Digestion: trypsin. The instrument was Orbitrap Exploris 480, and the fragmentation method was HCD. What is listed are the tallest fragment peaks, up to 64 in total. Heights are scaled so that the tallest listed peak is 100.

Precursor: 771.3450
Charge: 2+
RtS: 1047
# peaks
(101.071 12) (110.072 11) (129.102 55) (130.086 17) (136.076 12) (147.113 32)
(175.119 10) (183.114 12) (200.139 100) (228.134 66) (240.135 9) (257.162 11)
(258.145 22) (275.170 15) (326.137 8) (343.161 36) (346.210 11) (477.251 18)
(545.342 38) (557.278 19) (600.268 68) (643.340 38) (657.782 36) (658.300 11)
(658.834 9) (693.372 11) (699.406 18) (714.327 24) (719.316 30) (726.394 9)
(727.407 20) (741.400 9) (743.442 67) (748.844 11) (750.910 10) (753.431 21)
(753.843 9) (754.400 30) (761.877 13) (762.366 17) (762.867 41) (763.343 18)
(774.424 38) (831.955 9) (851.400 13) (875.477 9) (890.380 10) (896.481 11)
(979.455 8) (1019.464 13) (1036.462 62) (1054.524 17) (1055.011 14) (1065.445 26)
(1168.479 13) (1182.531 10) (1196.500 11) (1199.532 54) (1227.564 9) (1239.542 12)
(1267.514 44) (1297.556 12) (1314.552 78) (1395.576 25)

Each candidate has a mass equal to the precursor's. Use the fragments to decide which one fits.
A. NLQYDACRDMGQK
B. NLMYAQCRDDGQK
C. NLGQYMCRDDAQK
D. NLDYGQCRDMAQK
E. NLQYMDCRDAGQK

Choice D, NLDYGQCRDMAQK. The b and y ions that match come to 8 for A, 8 for B, 10 for C, 18 for D and 8 for E.

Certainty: confident
Assigned peaks: imm Q at 101.071, y1-H2O at 129.102, y1-NH3 at 130.086, imm Y at 136.076, y1 at 147.113, a2 at 200.139, b2 at 228.134, y2-H2O at 257.162, y2-NH3 at 258.145, y2 at 275.170, b3-NH3 at 326.137, b3 at 343.161, y3 at 346.210, y4 at 477.251, y10++ at 600.268, y11++ at 657.782, y12++ at 714.327, y7 at 851.400, y8 at 979.455, y9 at 1036.462, b9 at 1065.445, b10 at 1196.500, y10 at 1199.532, b11 at 1267.514, y11 at 1314.552, b12 at 1395.576